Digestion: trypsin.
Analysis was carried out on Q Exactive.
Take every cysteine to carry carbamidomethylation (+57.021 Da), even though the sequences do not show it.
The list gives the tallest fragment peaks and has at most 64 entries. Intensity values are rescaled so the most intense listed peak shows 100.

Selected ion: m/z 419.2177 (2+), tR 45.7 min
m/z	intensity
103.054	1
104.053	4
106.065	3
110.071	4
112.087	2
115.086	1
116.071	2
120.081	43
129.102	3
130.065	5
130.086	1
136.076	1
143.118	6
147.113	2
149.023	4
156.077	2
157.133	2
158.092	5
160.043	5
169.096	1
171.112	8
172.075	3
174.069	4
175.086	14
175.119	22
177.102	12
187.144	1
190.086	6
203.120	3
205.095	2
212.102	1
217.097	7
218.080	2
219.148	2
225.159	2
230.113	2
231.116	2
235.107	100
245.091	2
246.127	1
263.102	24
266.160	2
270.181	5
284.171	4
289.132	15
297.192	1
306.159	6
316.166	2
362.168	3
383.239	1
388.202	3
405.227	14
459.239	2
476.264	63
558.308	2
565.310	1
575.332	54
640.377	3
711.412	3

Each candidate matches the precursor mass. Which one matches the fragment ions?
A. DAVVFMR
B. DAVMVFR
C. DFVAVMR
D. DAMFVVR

(C)

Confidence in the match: 0.98
Assigned peaks: 104.05 -> imm(M), 112.09 -> imm(R-NH3), 120.08 -> imm(F), 143.12 -> int. VA-CO, 158.09 -> y1-NH3, 171.11 -> int. VA, 175.12 -> y1, 203.12 -> int. VM-CO, 231.12 -> int. VM, 235.11 -> a2, 245.09 -> b2-H2O, 263.10 -> b2, 270.18 -> int. VAV, 289.13 -> y2-NH3, 306.16 -> y2, 362.17 -> b3, 388.20 -> y3-NH3, 405.23 -> y3, 459.24 -> y4-NH3, 476.26 -> y4, 558.31 -> y5-NH3, 575.33 -> y5